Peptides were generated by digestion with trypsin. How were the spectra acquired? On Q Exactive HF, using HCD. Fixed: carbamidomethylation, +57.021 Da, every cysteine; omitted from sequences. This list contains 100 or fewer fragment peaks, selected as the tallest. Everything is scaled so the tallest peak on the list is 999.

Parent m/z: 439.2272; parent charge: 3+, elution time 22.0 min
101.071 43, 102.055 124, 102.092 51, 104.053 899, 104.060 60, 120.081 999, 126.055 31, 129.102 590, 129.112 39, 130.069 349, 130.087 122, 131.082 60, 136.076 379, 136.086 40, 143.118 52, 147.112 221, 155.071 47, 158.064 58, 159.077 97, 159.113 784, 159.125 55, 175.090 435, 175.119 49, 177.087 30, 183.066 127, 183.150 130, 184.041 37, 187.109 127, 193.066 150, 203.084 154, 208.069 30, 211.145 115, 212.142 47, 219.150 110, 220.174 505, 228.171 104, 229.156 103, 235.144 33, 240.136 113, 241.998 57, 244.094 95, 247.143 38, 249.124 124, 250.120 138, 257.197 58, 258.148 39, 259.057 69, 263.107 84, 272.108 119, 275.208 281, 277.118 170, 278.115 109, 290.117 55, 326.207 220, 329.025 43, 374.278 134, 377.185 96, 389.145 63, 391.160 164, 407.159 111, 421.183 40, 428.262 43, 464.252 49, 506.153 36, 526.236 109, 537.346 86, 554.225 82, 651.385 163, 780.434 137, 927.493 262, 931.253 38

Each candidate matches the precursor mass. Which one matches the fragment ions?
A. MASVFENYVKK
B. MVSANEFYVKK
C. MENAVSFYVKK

Choice A, MASVFENYVKK.

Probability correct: 0.99
Peak annotations:
imm F: 120.081
imm M: 104.053
int. SV-CO: 159.113
y1-H2O: 129.102
a2: 175.090
imm Y: 136.076
y2: 275.208
y7: 927.493
y1: 147.112
int. FE: 277.118
int. FEN: 391.160
y5: 651.385
b2: 203.084
int. NY-CO: 250.120
y6: 780.434
y3: 374.278
int. SV: 187.109
imm E: 102.055
int. FE-CO: 249.124
y1-NH3: 130.087
b3-H2O: 272.108
int. ENY: 407.159
int. VF-CO: 219.150
int. NY: 278.115
int. VK: 228.171
int. AS: 159.077
int. NYV: 377.185
int. EN: 244.094
y4: 537.346
int. FENY: 554.225
int. ENY-H2O: 389.145
int. AS-CO: 131.082
y2-H2O: 257.197
b3: 290.117
y7++: 464.252
int. VF: 247.143